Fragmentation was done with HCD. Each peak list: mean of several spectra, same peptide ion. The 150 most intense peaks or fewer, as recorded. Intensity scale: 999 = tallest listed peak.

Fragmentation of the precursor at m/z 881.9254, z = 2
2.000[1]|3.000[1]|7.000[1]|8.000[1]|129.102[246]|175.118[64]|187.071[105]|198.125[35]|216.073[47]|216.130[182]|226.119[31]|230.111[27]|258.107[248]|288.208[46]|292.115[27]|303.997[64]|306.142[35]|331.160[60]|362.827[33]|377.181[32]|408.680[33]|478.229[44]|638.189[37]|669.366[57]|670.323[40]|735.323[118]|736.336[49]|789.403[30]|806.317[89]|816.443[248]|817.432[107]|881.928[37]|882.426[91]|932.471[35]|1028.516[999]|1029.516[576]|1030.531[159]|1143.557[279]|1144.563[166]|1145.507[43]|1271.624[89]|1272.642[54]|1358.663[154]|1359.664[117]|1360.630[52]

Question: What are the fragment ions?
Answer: y1 +R (175.118), y2 +I (288.208), y5 +YAF (669.366), y6 +F (816.443), y8 +PD (1028.516), y9 +D (1143.557), y10 +K (1271.624), y11 +S (1358.663), b2 +AD (187.071), b3 +A (258.107), b7 (735.323), a3 (230.111), parent++ (881.928), internal SK-H2O (198.125), internal SK (216.130), internal AFS (306.142), internal SKD (331.160), internal FSKD (478.229), b7 M+1 (736.336), y8 M+1 (1029.516), y8 M+2 (1030.531), y9 M+1 (1144.563), y10 M+1 (1272.642), y11 M+1 (1359.664)

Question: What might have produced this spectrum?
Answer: ADAFSKDPDFYAFIR (0.99)

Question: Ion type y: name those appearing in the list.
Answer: y1, y2, y5, y6, y8, y9, y10 and y11.